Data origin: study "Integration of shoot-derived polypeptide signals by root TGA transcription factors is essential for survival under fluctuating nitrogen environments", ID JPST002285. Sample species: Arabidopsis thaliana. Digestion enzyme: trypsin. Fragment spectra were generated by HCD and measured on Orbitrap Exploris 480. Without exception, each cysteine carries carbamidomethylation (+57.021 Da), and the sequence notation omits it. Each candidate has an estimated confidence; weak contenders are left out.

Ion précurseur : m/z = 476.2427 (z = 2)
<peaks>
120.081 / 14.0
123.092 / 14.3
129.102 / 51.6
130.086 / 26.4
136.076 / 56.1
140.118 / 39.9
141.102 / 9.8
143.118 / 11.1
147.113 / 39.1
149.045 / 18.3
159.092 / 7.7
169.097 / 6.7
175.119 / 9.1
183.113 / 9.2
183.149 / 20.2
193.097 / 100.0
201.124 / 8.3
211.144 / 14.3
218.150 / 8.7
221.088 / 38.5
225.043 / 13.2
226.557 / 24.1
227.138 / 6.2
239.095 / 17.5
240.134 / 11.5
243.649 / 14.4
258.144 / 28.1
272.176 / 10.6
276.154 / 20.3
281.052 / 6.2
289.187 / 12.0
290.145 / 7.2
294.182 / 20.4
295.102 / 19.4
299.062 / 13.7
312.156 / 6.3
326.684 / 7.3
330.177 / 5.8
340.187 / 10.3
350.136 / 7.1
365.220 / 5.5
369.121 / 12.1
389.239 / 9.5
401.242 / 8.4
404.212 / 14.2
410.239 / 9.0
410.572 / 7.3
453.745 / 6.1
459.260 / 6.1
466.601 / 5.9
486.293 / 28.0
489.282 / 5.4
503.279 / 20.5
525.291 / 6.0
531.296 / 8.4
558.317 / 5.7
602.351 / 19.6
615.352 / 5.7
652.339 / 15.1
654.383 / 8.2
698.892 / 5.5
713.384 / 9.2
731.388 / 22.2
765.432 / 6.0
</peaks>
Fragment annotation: y1-H2O (129.102); y1-NH3 (130.086); immonium Y (136.076); y1 (147.113); a2 (193.097); y2-NH3 (201.124); y2 (218.150); b2 (221.088); y3 (289.187); b3 (350.136); y4 (404.212); y5 (503.279); y6 (602.351); y7-H2O (713.384); y7 (731.388)
First choice: GYEVVDAAK (99%)
Elemental formula: C42H66N10O15